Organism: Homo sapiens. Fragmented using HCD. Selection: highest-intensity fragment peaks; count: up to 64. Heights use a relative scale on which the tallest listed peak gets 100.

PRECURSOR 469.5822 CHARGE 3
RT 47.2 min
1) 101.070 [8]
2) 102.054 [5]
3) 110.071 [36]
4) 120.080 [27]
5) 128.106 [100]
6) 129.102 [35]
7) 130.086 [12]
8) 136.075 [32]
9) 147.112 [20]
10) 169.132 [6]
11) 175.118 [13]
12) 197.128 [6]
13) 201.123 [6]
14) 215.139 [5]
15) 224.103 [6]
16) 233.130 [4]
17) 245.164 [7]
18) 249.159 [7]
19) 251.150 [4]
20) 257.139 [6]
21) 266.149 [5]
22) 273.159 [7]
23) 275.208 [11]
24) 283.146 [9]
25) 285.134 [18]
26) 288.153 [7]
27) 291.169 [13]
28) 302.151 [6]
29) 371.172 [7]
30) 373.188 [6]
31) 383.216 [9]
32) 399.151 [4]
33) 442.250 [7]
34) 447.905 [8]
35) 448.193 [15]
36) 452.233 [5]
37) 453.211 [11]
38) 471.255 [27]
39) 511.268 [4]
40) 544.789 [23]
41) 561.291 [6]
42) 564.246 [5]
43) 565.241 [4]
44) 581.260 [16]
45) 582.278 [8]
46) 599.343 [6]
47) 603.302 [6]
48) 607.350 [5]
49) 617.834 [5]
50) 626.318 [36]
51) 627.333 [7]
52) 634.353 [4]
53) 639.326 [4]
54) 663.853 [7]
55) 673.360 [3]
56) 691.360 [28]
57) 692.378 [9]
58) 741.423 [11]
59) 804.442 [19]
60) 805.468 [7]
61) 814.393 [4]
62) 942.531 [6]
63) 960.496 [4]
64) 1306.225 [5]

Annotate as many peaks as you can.
a_1 (128.11); imm. H (110.07); y_10^2 (626.32); y_1-18 (129.10); imm. Y (136.08); y_6 (691.36); y_8^2 (471.26); imm. F (120.08); y_9^2 (544.79); y_1 (147.11); y_7 (804.44); int(FH) (285.13); a_2 (291.17); y_1-17 (130.09); y_2 (275.21); b_4^2 (302.15); int(FH-28) (257.14); b_4 (603.30); imm. E (102.05); int(HI) (251.15); y_6-18 (673.36)

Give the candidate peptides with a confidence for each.
(ac)-LYFHIGETEKK [99%]

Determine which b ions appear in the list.
b4.

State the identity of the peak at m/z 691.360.
For m/z 691.360, the assignment is y_6: the last 6 residues (GETEKK), charge 1+.